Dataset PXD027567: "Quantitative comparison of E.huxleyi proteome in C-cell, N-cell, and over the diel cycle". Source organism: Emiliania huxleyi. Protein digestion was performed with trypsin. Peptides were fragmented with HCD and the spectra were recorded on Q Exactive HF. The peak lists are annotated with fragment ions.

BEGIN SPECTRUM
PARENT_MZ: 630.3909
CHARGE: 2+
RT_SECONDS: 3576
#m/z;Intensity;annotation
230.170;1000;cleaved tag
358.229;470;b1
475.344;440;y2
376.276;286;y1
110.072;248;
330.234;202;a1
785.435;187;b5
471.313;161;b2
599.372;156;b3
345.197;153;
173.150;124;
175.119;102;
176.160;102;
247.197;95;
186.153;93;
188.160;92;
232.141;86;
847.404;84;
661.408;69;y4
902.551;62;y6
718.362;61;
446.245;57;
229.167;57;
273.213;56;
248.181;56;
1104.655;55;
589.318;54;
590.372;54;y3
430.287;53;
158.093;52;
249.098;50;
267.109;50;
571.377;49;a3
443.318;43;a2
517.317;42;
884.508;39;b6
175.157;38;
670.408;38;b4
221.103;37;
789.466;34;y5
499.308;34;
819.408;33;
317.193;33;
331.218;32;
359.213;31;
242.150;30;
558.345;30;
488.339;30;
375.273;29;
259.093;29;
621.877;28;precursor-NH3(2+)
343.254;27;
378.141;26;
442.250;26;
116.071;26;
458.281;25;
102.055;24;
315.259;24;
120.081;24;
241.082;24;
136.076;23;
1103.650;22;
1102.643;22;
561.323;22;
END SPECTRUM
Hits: {"(+229.16)-QLQADVK(+229.16)": "99%"}
Modifications: a TMT 6/10/11-plex tag on the N-terminus and a TMT 6/10/11-plex tag on K7; Elemental formula: C50[13C]8H100N12[15N]2O16; Error: +1.7 ppm; Share of listed intensity explained: 57%; Backbone bonds with an ion: 6 of 6; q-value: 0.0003; Protein's organism: Emiliania huxleyi; Observed mass: 1258.767 Da; Residues the ladder does not order: none